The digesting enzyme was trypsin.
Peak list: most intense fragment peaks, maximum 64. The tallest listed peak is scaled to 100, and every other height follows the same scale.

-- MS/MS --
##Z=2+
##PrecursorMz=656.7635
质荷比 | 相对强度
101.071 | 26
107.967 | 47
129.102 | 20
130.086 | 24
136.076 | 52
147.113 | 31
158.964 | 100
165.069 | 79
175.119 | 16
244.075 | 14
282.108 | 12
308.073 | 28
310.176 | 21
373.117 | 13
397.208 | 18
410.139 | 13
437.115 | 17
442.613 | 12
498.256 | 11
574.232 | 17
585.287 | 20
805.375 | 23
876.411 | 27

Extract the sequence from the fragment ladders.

The precursor ion at m/z 656.7635 carries charge 2+, so its neutral mass is 1311.512 Da.

y ladder from the C-terminus, baseline water + proton = 19.018:
y1 147.113: +128.095 = K
y2 310.176: +163.063 = Y
y3 397.208: +87.032 = S
y4 498.256: +101.048 = T
y5 585.287: +87.031 = S
y7 805.375: +220.088 = a gap, perhaps G + Y
y8 876.411: +71.036 = A
Step from the last y ion to MH+: 436.11 = a gap (residues unknown)

b series | from N-terminus | start H+ (1.007):
b2 308.073: +307.066 = a gap, perhaps C(+57.02) + M(+15.99)
b3 437.115: +129.042 = E

What the steps support is (307.066 Da)EA(220.088 Da)STSYK; they leave the rest open.

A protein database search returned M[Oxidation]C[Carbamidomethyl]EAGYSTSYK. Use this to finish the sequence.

M[Oxidation]C[Carbamidomethyl] weighs 307.066, for the gap of 307.066.
GY weighs 220.085, for the gap of 220.088.
The peptide's calculated mass is 1311.511 Da.

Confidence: 0.99
Peak annotations:
mz,ion
147.113,y1
310.176,y2
397.208,y3
498.256,y4
585.287,y5
805.375,y7
876.411,y8
308.073,b2
437.115,b3
129.102,y1-H2O
130.086,y1-NH3
244.075,b2-CH4SO
373.117,b3-CH4SO
136.076,imm Y